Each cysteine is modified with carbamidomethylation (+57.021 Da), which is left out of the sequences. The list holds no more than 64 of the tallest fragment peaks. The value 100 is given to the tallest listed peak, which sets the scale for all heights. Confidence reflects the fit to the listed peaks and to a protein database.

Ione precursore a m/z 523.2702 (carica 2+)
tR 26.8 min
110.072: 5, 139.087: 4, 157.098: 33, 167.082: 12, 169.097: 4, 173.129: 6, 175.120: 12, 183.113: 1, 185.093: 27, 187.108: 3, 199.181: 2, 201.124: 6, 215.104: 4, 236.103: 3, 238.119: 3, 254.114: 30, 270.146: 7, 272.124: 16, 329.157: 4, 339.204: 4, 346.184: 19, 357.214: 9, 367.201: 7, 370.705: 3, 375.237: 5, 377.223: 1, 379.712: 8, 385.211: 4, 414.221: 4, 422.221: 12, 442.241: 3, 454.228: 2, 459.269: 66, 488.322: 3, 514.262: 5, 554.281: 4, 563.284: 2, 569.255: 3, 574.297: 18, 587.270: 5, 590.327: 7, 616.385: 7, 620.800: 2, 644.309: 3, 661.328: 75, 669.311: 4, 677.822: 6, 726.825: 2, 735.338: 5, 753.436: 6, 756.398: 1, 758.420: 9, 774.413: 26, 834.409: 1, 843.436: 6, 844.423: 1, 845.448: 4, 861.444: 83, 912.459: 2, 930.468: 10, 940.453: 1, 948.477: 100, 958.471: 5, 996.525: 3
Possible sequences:
1. PSSLSDIGNR: near certain, 99%
Modified residues: none | Precursor error: +5.6 ppm | Bonds covered: 8 of 9 | Source protein: Voltage-dependent L-type calcium channel subunit beta-3 (CACNB3, P54284) | Position in protein: 141-150 | Protein's organism: Homo sapiens | Residues whose order the peaks leave open: G8-N9
Assignments:
110.072: 5 [n/a], 139.087: 4 [n/a], 157.098: 33 [a2], 167.082: 12 [b2-H2O], 169.097: 4 [n/a], 173.129: 6 [internal SL-CO], 175.120: 12 [y1], 183.113: 1 [internal SL-H2O], 185.093: 27 [b2], 187.108: 3 [n/a], 199.181: 2 [n/a], 201.124: 6 [internal SL], 215.104: 4 [n/a], 236.103: 3 [n/a], 238.119: 3 [n/a], 254.114: 30 [b3-H2O], 270.146: 7 [n/a], 272.124: 16 [b3], 329.157: 4 [y3-NH3], 339.204: 4 [n/a], 346.184: 19 [y3], 357.214: 9 [a4], 367.201: 7 [b4-H2O], 370.705: 3 [n/a], 375.237: 5 [n/a], 377.223: 1 [n/a], 379.712: 8 [n/a], 385.211: 4 [b4], 414.221: 4 [n/a], 422.221: 12 [y8-H2O 2+], 442.241: 3 [y4-NH3], 454.228: 2 [b5-H2O], 459.269: 66 [y4], 488.322: 3 [n/a], 514.262: 5 [p-H2O 2+], 554.281: 4 [n/a], 563.284: 2 [n/a], 569.255: 3 [b6-H2O], 574.297: 18 [y5], 587.270: 5 [b6], 590.327: 7 [n/a], 616.385: 7 [n/a], 620.800: 2 [n/a], 644.309: 3 [n/a], 661.328: 75 [y6], 669.311: 4 [n/a], 677.822: 6 [n/a], 726.825: 2 [n/a], 735.338: 5 [n/a], 753.436: 6 [n/a], 756.398: 1 [y7-H2O], 758.420: 9 [n/a], 774.413: 26 [y7], 834.409: 1 [n/a], 843.436: 6 [y8-H2O], 844.423: 1 [y8-NH3], 845.448: 4 [n/a], 861.444: 83 [y8], 912.459: 2 [n/a], 930.468: 10 [y9-H2O], 940.453: 1 [n/a], 948.477: 100 [y9], 958.471: 5 [n/a], 996.525: 3 [n/a]

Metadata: The sample was sourced from Homo sapiens. Ion dissociation was performed by HCD.